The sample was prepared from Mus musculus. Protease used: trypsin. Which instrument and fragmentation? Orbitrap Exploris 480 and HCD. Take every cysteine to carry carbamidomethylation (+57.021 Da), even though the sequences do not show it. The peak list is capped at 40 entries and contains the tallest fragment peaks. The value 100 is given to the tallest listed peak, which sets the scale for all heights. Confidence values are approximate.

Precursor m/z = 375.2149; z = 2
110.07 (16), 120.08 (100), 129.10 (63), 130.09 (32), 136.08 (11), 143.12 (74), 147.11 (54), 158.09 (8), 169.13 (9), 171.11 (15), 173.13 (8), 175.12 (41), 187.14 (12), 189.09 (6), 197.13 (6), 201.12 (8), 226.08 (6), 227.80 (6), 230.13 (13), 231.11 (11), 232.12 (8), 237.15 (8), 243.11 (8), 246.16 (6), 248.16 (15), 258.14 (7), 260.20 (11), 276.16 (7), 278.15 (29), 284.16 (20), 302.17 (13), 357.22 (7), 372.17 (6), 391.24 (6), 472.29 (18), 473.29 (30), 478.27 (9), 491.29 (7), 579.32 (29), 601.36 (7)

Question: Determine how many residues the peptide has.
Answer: Length: 7 residues.

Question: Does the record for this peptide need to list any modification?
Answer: No, there is none to report.

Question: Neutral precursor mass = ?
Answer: With 1.00728 as the proton mass, (m/z − 1.00728) × 2 = 748.415 Da.

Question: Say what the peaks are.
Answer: 129.10 y(1)-H2O | 130.09 y(1)-NH3 | 143.12 a(2) | 147.11 y(1) | 171.11 b(2) | 278.15 y(2) | 284.16 int. TSI-H2O | 302.17 int. TSI | 391.24 y(3) | 478.27 y(4) | 579.32 y(5)

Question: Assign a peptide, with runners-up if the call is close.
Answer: AVTSIMK - 99%

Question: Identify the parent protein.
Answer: Zinc finger protein 638 (Znf638, Q61464), residues 724 to 730; the same sequence is also encoded elsewhere (other genes: 1).

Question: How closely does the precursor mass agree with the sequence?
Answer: Theoretical m/z 375.2149; mass error -0.1 ppm.

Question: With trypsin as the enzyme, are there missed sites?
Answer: Zero.